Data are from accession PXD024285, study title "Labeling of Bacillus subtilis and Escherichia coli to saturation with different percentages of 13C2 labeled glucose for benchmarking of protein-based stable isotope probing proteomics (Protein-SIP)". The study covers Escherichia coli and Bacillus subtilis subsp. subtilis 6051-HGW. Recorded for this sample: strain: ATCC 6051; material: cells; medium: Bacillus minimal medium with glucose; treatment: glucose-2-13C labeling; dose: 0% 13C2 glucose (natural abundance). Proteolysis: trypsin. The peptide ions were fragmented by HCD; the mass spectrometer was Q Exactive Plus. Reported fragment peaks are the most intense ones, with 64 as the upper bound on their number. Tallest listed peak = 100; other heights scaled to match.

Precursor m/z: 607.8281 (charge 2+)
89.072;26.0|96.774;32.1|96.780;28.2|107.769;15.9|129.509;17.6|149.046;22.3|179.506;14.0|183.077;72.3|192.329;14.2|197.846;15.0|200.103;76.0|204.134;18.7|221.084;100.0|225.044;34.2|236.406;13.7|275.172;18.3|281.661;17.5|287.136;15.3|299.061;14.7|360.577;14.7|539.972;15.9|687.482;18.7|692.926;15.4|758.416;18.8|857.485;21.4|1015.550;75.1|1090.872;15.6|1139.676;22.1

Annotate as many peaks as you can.
y2 +GK 204.134
y3 +A 275.172
y7 758.416
y8 +V 857.485
y10 +SA 1015.550
b2 +AQ 200.103
b3 +S 287.136
b2-NH3 183.077

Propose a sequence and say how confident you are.
AQSAVNQLQAGK, 0.99

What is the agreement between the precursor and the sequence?
The error is +0.1 ppm relative to the theoretical m/z of 607.8280.

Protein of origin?
Minor extracellular protease Epr (epr, P16396, Bacillus subtilis), residues 561 to 572.